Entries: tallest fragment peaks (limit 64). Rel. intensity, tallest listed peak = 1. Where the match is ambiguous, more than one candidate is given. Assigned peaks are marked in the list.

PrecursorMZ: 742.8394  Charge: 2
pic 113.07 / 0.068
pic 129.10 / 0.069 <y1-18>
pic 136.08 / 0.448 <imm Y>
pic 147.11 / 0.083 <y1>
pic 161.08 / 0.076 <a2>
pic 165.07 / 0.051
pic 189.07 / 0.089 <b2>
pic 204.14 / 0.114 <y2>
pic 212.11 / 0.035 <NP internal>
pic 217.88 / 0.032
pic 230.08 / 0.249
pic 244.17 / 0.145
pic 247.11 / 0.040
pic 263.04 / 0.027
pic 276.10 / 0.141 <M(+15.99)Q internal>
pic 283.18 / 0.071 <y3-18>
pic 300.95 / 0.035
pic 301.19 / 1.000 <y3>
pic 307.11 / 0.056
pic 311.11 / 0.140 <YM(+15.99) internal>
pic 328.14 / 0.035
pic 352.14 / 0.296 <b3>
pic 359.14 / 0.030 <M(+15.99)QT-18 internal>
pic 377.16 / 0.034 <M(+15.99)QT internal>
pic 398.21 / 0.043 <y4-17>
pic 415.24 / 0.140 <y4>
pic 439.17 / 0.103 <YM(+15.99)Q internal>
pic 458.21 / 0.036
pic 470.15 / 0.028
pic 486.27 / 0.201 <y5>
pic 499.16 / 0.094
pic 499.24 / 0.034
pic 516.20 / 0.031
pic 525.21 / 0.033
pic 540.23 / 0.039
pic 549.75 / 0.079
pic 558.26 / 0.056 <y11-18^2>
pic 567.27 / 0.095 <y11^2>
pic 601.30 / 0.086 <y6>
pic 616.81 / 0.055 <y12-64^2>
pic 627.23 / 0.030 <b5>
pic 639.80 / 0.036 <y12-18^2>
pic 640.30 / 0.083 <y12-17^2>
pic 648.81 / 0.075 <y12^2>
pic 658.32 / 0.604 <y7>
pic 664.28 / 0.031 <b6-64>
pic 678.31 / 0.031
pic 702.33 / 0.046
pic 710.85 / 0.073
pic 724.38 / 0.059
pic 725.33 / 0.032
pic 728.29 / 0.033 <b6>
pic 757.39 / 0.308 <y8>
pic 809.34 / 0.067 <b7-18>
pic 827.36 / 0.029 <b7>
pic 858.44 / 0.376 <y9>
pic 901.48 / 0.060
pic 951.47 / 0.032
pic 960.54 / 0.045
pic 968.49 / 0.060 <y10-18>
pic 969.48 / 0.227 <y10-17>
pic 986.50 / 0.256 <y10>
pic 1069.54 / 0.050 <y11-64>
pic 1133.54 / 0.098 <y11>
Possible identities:
1) GMYM(+15.99)QTVGDANPGK	confident
Modified residues: oxidation on M4
Elemental formula: C61H97N17O22S2
Precursor error: +13.9 ppm
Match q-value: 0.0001
Observed mass: 1483.664 Da
Order not shown by the fragments: G1-M2

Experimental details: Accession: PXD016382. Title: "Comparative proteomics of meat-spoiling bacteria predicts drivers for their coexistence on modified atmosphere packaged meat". Proteolysis: trypsin. Peptides were fragmented with HCD and the spectra were recorded on Q Exactive HF-X.